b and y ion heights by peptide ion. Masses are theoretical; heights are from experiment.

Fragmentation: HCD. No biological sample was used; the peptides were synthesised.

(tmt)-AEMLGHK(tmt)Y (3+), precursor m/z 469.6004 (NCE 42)
(301.207, 160) [b1] (338.703, 60) [y3++] (367.213, 10) [y4++] (430.250, 999) [b2] (539.339, 490) [y2] (561.290, 669) [b3] (674.374, 240) [b4] (676.398, 70) [y3]
(731.396, 370) [b5] (733.419, 110) [y4] (846.503, 20) [y5]

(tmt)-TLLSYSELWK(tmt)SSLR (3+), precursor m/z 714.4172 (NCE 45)
(175.119, 949) [y1] (288.203, 130) [y2] (331.218, 959) [b1] (375.235, 130) [y3] (410.266, 30) [y5++] (444.302, 999) [b2] (462.267, 290) [y4] (503.306, 50) [y6++]
(557.386, 819) [b3] (559.848, 60) [y7++] (644.418, 749) [b4] (667.885, 40) [y9++] (749.417, 30) [y10++] (792.933, 80) [y11++] (807.481, 260) [b5] (819.525, 130) [y5]
(849.475, 80) [y12++] (894.513, 280) [b6] (906.017, 50) [y13++] (1023.556, 440) [b7] (1118.688, 150) [y7] (1136.640, 170) [b8] (1247.731, 90) [y8] (1322.719, 30) [b9]
(1334.763, 160) [y9] (1497.826, 70) [y10] (1584.858, 160) [y11]

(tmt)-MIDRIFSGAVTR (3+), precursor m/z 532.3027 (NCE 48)
(175.119, 999) [y1] (276.167, 130) [y2] (361.211, 639) [b1] (369.201, 30) [y7++] (373.215, 190) [b4++] (375.235, 70) [y3] (429.757, 20) [b5++] (474.295, 300) [b2]
(503.294, 260) [y5] (503.793, 180) [y9++] (546.807, 40) [b7++] (575.318, 250) [b8++] (589.322, 529) [b3] (590.326, 519) [y6] (610.837, 120) [b9++] (617.849, 20) [y11++]
(660.371, 20) [b10++] (737.394, 330) [y7] (850.478, 130) [y8] (1149.629, 10) [b8] (1220.666, 20) [b9]